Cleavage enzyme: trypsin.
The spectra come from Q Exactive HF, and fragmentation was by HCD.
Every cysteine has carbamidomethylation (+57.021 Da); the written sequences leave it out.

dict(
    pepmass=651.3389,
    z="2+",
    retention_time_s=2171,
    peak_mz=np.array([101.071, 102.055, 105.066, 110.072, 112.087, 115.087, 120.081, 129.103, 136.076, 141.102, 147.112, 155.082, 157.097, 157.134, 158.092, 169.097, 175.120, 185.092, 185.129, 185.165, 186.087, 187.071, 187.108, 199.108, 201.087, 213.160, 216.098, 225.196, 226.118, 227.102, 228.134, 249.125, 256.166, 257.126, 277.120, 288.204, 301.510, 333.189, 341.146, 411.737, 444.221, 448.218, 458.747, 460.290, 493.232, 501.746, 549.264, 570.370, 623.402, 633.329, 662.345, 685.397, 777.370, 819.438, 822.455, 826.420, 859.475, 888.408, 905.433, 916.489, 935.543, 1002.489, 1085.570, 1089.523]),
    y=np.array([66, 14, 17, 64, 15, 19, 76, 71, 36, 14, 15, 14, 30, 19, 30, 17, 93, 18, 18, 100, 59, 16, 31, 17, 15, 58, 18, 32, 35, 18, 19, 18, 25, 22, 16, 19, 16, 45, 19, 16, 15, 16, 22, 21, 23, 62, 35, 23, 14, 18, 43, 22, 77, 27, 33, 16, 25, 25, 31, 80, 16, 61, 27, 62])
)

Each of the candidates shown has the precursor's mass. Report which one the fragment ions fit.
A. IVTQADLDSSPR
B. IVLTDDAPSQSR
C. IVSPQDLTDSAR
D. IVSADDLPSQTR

C fits best.

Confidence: confident, 99%
Ion assignments: 175.12 [y1] | 333.19 [y3] | 448.22 [y4] | 549.26 [y5] | 662.35 [y6] | 777.37 [y7] | 905.43 [y8] | 1002.49 [y9] | 501.75 [y9^2+] | 1089.52 [y10] | 213.16 [b2] | 158.09 [y1-17] | 888.41 [y8-17] | 444.22 [y8-18^2+] | 493.23 [y9-17^2+] | 185.17 [a2] | 341.15 [int PQD] | 101.07 [imm. Q] | 112.09 [imm. R-17]